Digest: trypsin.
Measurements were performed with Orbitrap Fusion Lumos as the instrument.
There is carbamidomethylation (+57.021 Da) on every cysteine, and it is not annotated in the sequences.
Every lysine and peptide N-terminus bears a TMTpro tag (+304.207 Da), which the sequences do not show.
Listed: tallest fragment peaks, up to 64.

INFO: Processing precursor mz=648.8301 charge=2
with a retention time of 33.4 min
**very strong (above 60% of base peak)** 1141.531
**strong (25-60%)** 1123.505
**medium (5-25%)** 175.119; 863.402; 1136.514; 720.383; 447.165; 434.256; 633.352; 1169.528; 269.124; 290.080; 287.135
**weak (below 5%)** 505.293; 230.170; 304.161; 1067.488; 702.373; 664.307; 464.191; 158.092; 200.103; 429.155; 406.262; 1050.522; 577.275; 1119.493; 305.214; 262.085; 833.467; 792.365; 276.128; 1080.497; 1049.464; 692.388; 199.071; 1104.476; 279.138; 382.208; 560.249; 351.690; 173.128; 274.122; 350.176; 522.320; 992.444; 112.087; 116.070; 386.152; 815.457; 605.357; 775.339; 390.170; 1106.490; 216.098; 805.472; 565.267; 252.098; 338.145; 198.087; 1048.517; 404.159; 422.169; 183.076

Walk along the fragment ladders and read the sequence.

Precursor neutral mass is 1295.646 Da (m/z 648.8301, charge state 2+).

Here is the y series, read from the C-terminus and starting from water plus a proton (19.018):
y1 175.119: +156.101 = R
y2 304.161: +129.042 = E
y3 464.191: +160.030 = C(+57.02)
y4 577.275: +113.084 = L/I
y5 664.307: +87.032 = S
y6 792.365: +128.058 = Q
y7 863.402: +71.037 = A
From the last y ion up to MH+: 433.25 = E with the terminal +304.21

Here is the b series, read from the N-terminus and starting from a proton (1.007):
b1 434.256: +433.249 = E with the terminal +304.21
b2 505.293: +71.037 = A
b3 633.352: +128.059 = Q
b4 720.383: +87.031 = S
b5 833.467: +113.084 = L/I
Last b -> MH+ - H2O (whole peptide): 445.18 = a gap that this step does not resolve

Matched peptide: EAQSICER. Calculated mass: 1295.646 Da. Telling L from I takes more than these masses.

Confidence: 0.99
Fragment matches:
ion	m/z
imm(R-NH3)	112.087
y1-NH3	158.092
y1	175.119
y2-NH3	287.135
y2	304.161
cleaved tag	305.214
a1	406.262
b1	434.256
y3-NH3	447.165
y3	464.191
b2	505.293
y4-NH3	560.249
y4	577.275
a3	605.357
b3	633.352
y5	664.307
a4	692.388
b4-H2O	702.373
b4	720.383
y6-NH3	775.339
y6	792.365
a5	805.472
b5-H2O	815.457
b5	833.467
y7	863.402